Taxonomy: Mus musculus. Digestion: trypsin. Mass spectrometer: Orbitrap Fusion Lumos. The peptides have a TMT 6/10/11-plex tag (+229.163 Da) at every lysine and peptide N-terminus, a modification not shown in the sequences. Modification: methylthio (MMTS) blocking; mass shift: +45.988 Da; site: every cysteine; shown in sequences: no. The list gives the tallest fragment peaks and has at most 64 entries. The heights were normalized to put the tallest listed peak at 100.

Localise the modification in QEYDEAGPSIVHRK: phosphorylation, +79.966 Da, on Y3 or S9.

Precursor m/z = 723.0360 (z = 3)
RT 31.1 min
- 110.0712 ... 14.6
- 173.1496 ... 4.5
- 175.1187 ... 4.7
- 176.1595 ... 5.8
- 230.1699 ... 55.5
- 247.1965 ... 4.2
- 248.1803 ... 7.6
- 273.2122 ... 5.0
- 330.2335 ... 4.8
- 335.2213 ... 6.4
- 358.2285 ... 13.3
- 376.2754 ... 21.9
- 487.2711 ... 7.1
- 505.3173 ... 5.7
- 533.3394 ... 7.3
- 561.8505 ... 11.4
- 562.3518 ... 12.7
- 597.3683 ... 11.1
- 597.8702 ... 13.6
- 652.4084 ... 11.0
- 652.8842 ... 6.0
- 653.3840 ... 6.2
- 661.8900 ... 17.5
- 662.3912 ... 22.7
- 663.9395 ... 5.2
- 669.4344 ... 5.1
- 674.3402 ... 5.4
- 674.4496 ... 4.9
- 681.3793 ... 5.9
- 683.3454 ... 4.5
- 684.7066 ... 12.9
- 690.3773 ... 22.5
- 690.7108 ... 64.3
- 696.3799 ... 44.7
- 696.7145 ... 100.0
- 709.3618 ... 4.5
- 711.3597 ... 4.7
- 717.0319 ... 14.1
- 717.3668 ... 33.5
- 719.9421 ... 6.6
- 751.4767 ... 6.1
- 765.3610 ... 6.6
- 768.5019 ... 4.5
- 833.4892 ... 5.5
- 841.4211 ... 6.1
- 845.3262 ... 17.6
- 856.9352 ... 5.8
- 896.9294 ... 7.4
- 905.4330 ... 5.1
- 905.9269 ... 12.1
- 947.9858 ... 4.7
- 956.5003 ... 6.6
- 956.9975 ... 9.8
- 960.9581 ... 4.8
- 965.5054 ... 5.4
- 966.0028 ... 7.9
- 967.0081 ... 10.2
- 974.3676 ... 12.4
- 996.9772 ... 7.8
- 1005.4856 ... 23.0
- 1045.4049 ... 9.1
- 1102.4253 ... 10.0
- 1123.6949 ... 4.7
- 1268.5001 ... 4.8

So it is Y3: QEY[Phospho]DEAGPSIVHRK. The ions y10++ at 661.8900, b4+ at 845.3262 and b5+ at 974.3676 fit Y3 and not S9.

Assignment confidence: high
Interpreted peaks:
mz,ion
110.07,immonium H
230.17,tag ion
330.23,a1+
335.22,y3++
358.23,b1+
376.28,y1+
487.27,b2+
533.34,y7++
561.85,y8++
562.35,y8++ iso1
597.37,y9++
597.87,y9++ iso1
652.41,y3-NH3+
652.88,y10-H2O++
653.38,y10-H2O++ iso1
661.89,y10++
662.39,y10++ iso1
669.43,y3+
690.38,p-H3PO4+++
717.03,p-H2O+++
717.37,p-NH3+++
751.48,y4-NH3+
768.50,y4+
845.33,b4+
896.93,y13-NH3++
905.43,y13++
974.37,b5+
1045.40,b6+
1102.43,b7+
1268.50,b9-H2O+